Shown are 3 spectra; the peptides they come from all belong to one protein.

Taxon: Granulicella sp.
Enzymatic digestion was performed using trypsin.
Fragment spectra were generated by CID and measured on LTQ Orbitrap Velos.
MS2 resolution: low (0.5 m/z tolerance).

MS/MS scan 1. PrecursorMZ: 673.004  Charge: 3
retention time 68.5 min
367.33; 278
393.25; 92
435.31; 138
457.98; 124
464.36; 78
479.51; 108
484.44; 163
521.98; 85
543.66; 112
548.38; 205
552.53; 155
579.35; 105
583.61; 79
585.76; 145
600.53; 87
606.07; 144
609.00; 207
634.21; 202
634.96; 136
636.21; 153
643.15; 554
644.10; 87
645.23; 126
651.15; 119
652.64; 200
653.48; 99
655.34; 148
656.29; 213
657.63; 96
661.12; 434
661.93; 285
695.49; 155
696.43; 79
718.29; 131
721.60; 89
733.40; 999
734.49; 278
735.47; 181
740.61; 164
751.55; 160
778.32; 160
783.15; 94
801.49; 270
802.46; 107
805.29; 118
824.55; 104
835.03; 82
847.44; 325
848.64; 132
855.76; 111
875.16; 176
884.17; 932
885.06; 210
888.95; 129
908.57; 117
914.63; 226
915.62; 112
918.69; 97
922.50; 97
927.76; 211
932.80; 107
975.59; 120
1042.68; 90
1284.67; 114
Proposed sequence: YSGTEIKLDGEEFLIM(+15.99)R
ID confidence: very strong, 99%
Also possible: n/a
Interpreted peaks:
435.31	y3
548.38	y4
583.61	y15-H2O³⁺
651.15	b6
695.49	y5
696.43	y5 isotope
740.61	y12²⁺
805.29	y13²⁺
824.55	y6
855.76	y14²⁺
884.17	y15²⁺
927.76	y16²⁺

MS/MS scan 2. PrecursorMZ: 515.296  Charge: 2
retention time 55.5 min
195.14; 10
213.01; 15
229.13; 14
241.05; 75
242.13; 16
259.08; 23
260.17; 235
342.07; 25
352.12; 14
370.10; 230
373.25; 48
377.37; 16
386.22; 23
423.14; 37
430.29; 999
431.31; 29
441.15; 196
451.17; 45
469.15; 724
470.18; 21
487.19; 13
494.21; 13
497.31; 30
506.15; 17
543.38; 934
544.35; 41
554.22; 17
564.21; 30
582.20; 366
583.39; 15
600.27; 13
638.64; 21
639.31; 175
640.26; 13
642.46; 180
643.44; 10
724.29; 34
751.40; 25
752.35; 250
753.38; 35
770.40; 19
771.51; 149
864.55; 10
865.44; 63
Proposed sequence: EEEVLGILK
ID confidence: very strong, 99%
Also possible: n/a
Interpreted peaks:
241.05	b2-H2O
259.08	b2
260.17	y2
370.10	b3-H2O
373.25	y3
386.22	y7²⁺
430.29	y4
431.31	y4 isotope
469.15	b4-H2O
487.19	b4
543.38	y5
544.35	y5 isotope
582.20	b5-H2O
583.39	b5-H2O isotope
600.27	b5
639.31	b6-H2O
640.26	b6-H2O isotope
642.46	y6
643.44	y6 isotope
752.35	b7-H2O
770.40	b7
771.51	y7
865.44	b8-H2O

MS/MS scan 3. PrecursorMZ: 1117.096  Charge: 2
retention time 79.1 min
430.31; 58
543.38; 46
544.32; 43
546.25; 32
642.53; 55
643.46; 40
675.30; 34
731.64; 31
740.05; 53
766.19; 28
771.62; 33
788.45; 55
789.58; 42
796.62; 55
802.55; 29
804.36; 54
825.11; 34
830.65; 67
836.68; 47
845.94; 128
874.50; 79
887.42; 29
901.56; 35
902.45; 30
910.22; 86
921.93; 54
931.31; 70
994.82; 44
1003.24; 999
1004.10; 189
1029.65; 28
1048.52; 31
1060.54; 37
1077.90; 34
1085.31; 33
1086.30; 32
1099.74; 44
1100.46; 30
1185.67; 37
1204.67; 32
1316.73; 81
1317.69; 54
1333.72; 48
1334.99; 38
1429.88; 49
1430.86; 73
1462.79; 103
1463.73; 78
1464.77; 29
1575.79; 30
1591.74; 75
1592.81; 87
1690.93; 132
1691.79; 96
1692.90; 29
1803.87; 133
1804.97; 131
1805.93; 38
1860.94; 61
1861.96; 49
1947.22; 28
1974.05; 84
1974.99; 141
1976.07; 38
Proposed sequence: LDGEEFLIMREEEVLGILK
ID confidence: very strong, 99%
Also possible: n/a
Interpreted peaks:
430.31	y4
543.38	y5
642.53	y6
771.62	y7
804.36	b7
845.94	b14²⁺ or y14²⁺
910.22	y15²⁺
1003.24	y17²⁺
1029.65	y9
1048.52	b9
1060.54	y18²⁺
1185.67	y10
1204.67	b10
1316.73	y11
1317.69	y11 isotope
1333.72	b11
1429.88	y12
1462.79	b12
1463.73	b12 isotope
1591.74	b13
1592.81	b13 isotope
1690.93	b14
1691.79	b14 isotope
1803.87	b15
1804.97	b15 isotope
1860.94	b16
1861.96	b16 isotope
1974.05	b17

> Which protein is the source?
Co-chaperonin GroES (groES, A0A7W8E5M4, Granulicella aggregans).

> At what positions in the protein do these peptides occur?
YSGTEIKLDGEEFLIMR (73-89), LDGEEFLIMREEEVLGILK (80-98), EEEVLGILK (90-98).

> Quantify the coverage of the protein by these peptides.
They account for 26 of the protein's 99 residues (26%).